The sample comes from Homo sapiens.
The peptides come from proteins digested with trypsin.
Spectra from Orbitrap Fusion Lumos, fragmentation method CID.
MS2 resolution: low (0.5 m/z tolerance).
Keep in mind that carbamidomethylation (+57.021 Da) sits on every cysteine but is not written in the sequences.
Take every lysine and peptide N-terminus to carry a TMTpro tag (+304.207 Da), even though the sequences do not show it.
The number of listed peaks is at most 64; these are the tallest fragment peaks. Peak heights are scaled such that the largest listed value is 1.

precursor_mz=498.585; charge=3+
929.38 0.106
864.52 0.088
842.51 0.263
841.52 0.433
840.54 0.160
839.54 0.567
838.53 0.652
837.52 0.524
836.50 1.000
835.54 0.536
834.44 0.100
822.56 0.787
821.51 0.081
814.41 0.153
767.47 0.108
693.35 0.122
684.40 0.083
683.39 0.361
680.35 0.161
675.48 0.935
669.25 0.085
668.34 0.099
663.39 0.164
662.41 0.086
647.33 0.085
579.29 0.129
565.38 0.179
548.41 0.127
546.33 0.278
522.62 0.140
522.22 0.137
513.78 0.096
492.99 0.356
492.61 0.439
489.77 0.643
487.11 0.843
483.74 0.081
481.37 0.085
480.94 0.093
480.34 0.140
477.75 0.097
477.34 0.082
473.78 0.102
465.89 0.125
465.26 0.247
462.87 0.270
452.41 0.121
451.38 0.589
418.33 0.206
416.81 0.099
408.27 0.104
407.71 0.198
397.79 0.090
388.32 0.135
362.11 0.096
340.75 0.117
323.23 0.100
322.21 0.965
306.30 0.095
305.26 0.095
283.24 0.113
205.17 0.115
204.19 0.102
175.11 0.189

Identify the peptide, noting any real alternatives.
MSCMDNK
Chance of being right: 98%

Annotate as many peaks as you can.
mz,ion
451.38,y1
492.61,precursor-H2O^3+
683.39,b3
465.26,b5^2+
407.71,b4^2+
565.38,y2
663.39,y3-NH3
680.35,y3
814.41,b4
522.22,b6^2+
548.41,y2-NH3
452.41,y1 M+1
929.38,b5
662.41,y3-H2O
684.40,b3 M+1

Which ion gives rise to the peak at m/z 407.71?
Peak m/z 407.71 -> b4^2+: the first 4 residues (MSCM), charge 2+.

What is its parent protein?
Filamin-A (FLNA, P21333), residues 1400 to 1406.